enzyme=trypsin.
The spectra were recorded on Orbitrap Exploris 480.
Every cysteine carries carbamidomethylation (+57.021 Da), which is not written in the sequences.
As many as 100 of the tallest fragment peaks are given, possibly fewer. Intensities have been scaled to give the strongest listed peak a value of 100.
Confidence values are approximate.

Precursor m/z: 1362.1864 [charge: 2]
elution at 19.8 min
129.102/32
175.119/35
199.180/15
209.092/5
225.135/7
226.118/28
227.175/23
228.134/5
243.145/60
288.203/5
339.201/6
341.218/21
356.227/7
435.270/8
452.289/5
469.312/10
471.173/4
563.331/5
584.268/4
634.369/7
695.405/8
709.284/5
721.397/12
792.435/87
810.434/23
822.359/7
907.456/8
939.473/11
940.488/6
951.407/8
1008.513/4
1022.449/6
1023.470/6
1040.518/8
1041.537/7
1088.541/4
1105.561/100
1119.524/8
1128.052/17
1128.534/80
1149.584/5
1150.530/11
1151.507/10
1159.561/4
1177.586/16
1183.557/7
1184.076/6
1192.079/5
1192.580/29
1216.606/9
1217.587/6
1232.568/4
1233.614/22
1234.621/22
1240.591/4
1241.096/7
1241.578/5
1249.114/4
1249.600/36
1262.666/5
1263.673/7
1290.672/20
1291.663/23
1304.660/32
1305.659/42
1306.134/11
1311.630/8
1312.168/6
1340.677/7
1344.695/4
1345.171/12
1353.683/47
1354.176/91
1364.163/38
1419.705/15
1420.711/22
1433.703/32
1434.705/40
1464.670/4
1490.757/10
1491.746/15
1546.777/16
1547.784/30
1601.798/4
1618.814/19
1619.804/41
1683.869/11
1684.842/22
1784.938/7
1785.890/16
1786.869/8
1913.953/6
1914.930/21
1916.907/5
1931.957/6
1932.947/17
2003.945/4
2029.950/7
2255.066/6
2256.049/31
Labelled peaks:
175.119: y1 +R
288.203: y2 +I
435.270: y3 +F
563.331: y4 +Q
634.369: y5 +A
721.397: y6 +S
792.435: y7 +A
907.456: y8 +D
1008.513: y9 +T
1105.561: y10 +P
1233.614: y11 +Q
1304.660: y12 +A
1433.703: y13 +E
1546.777: y14 +L
1683.869: y15 +H
1913.953: y17 +ET
2255.066: y20 +PED
1128.052: y20^2
1192.079: y21^2 +K
1249.114: y22^2 +N
1305.659: y23^2 +L
227.175: b2 +IL
341.218: b3 +N
469.312: b4 +K
695.405: b6 +PE
810.434: b7 +D
939.473: b8 +E
1040.518: b9 +T
1177.586: b10 +H
1290.672: b11 +L
1419.705: b12 +E
1490.757: b13 +A
1618.814: b14 +Q
1931.957: b17 +PTD
1088.541: y10-17
1216.606: y11-17
1119.524: y20-17^2
1183.557: y21-17^2
1240.591: y22-17^2
452.289: b4-17
1159.561: b10-18
1601.798: b14-17
1914.930: b17-17
199.180: a2
1149.584: a10
1262.666: a11
1353.683: precursor-17^2
226.118: internal QP
228.134: internal LN
243.145: internal NK
356.227: internal LNK
471.173: internal PEDE
1234.621: y11 13C
1241.096: y22-17^2 13C
1263.673: a11 13C
1354.176: precursor-17^2 13C
1420.711: b12 13C
1434.705: y13 13C
1547.784: y14 13C
Best hit: ILNKPEDETHLEAQPTDASAQFIR, confident, 99%
Modifications: none; Elemental formula: C118H187N33O41; Calculated monoisotopic mass: 2722.3562 Da; Explained intensity: 66%; Specificity: one end was not made by the enzyme